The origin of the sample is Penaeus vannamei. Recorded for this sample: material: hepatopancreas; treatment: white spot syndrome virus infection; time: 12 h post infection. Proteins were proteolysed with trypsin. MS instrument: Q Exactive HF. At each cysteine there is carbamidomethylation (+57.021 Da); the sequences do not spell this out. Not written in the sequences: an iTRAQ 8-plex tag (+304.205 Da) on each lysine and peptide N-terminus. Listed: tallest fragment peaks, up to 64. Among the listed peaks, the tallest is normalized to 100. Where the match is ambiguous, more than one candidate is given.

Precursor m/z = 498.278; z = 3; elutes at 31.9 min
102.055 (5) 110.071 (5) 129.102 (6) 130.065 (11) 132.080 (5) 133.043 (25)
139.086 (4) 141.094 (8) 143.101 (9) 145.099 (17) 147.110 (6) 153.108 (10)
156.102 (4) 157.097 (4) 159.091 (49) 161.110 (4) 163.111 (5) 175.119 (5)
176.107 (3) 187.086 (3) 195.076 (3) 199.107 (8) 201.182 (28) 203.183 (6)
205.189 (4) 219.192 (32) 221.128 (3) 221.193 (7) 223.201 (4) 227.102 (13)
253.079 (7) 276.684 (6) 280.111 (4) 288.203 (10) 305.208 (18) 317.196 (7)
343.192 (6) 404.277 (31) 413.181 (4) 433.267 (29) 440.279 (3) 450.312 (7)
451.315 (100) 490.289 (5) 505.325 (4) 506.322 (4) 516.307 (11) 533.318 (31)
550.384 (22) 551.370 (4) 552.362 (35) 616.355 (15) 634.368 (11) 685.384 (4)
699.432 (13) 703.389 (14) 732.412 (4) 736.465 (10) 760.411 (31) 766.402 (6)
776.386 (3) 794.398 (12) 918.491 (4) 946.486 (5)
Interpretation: VETCFTK
Chance of being right: 99%
PTMs: only the fixed ones; Molecular formula: C52[13C]14H109N15[15N]2O19S; Explained intensity: 41%; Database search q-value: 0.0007; Protein: Putative fibrillin-2-like (C7M84_002386, A0A3R7PW33); Location: 892-898; Taxon: Penaeus vannamei; Neutral mass: 1491.812 Da
Fragment matches:
  451.315 y1
  552.362 y2
  276.684 y2^2
  699.432 y3
  404.277 b1
  533.318 b2
  634.368 b3
  794.398 b4
  616.355 b3-H2O
  776.386 b4-H2O
  505.325 a2
  766.402 a4
  102.055 immonium E
  133.043 immonium C(cam)
  305.208 tag ion